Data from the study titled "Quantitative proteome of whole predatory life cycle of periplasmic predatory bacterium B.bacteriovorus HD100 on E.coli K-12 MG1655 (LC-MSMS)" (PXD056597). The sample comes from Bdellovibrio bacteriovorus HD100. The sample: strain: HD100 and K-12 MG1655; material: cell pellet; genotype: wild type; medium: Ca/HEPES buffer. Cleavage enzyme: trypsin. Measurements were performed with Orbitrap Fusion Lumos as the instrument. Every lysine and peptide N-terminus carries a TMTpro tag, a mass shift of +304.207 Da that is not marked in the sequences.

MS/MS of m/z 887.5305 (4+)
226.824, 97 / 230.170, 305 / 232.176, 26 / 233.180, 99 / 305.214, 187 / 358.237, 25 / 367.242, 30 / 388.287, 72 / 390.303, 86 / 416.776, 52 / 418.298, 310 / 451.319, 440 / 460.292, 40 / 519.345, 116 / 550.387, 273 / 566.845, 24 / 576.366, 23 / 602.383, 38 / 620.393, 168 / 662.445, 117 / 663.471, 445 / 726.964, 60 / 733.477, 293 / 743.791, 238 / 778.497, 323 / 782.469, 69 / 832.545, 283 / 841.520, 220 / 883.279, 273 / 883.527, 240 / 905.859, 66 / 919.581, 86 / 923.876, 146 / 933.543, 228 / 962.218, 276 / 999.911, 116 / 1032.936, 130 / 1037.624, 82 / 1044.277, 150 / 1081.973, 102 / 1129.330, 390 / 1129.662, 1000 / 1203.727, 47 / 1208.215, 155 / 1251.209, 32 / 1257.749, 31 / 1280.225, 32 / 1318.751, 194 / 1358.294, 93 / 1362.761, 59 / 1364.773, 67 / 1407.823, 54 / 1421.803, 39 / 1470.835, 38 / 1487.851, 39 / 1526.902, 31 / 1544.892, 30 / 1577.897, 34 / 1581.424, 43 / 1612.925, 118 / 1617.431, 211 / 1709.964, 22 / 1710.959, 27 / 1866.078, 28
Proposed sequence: LTTLVSNVADKDTQEKIDIVK 0.99
PTMs: only the fixed ones
Chemical formula: C133[13C]28H276N30[15N]8O48
Calculated monoisotopic mass: 3546.1026 Da
Backbone bonds with an ion: 17 of 20
Organism: Bdellovibrio bacteriovorus
Stretches of unproven order: K11-D12, T13-Q14, K16-I17
Annotated peaks: {"305.214": "cleaved tag", "390.303": "a(1)", "418.298": "b(1)", "451.319": "y(1)", "519.345": "b(2)", "550.387": "y(2)", "602.383": "b(3)-18", "620.393": "b(3)", "662.445": "y(6)^2", "663.471": "y(3)", "726.964": "y(7)^2", "733.477": "b(4)", "743.791": "y(11)^3", "778.497": "y(4)", "832.545": "b(5)", "841.520": "y(9)^2", "883.279": "parent-17^4", "883.527": "parent-17^4 isotope", "905.859": "y(16)^3", "919.581": "b(6)", "923.876": "b(17)^3", "933.543": "b(12)^2", "962.218": "b(18)^3", "999.911": "b(19)^3", "1032.936": "b(20)^3", "1203.727": "b(9)", "1208.215": "y(13)^2", "1257.749": "y(14)^2", "1318.751": "b(10)", "1358.294": "y(16)^2", "1407.823": "y(17)^2", "1866.078": "b(12)"}